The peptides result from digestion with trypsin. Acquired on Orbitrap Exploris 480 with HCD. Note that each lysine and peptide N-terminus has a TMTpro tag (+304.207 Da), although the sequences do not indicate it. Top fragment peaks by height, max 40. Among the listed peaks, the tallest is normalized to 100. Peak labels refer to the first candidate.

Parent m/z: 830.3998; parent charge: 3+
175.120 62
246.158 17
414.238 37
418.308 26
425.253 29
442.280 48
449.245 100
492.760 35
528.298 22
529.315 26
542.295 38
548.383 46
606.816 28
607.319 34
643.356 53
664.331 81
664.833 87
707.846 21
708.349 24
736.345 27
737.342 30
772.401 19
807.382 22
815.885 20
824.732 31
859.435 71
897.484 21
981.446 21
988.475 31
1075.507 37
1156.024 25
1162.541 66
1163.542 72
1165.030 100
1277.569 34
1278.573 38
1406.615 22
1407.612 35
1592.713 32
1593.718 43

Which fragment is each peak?
m/z 175.120: y1 +R
m/z 246.158: y2 +A
m/z 442.280: y4 +PV
m/z 529.315: y5 +S
m/z 643.356: y6 +N
m/z 772.401: y7 +E
m/z 859.435: y8 +S
m/z 988.475: y9 +E
m/z 1075.507: y10 +S
m/z 1162.541: y11 +S
m/z 1277.569: y12 +D
m/z 1406.615: y13 +E
m/z 1592.713: y15 +SV
m/z 897.484: b5
m/z 449.245: b5++
m/z 492.760: b6++ +S
m/z 542.295: b7++ +V
m/z 606.816: b8++ +E
m/z 664.331: b9++ +D
m/z 707.846: b10++ +S
m/z 815.885: b12++ +SE
m/z 425.253: y4-NH3
m/z 824.732: prec-NH3+++
m/z 607.319: b8++ 13C
m/z 664.833: b9++ 13C
m/z 708.349: b10++ 13C
m/z 1163.542: y11 13C
m/z 1278.573: y12 13C
m/z 1407.612: y13 13C
m/z 1593.718: y15 13C

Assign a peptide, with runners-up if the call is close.
* RASYDSVEDSSESENSPVAR (almost certain, 99%)

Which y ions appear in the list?
y1, y2, y4, y5, y6, y7, y8, y9, y10, y11, y12, y13 and y15.

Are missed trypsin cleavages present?
The count is 1, after R1.

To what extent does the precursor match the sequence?
The calculated m/z equals 830.3952; accordingly, the error equals +5.5 ppm.